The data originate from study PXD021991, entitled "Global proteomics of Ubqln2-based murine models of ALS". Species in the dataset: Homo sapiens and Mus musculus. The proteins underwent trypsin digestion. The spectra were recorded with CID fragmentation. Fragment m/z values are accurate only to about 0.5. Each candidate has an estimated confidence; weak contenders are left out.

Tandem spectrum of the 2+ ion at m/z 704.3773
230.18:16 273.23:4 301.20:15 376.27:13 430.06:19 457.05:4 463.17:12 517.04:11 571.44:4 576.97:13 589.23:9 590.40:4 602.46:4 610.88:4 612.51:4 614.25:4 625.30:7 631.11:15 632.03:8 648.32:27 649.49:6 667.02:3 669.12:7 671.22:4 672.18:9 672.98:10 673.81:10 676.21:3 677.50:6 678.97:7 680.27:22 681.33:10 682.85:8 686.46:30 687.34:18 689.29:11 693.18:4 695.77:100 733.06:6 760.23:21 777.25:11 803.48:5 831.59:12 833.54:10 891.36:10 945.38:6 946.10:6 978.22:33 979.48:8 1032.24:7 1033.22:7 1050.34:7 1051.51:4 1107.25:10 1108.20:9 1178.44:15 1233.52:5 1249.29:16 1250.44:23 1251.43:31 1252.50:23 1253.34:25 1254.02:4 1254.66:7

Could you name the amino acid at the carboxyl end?
Lysine, i.e. K.

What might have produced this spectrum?
(+229.16)-AESNEANSK(+229.16), probability 99%

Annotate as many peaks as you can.
376.27,y1
463.17,y2
576.97,y3
648.32,y4
777.25,y5
891.36,y6
978.22,y7
1107.25,y8
301.20,b1
430.06,b2
517.04,b3
631.11,b4
760.23,b5
945.38,b7
1032.24,b8
614.25,b4-NH3
273.23,a1
649.49,y4 isotope
1108.20,y8 isotope

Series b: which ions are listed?
b1, b2, b3, b4, b5, b7 and b8.

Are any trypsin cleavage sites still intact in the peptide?
It has none.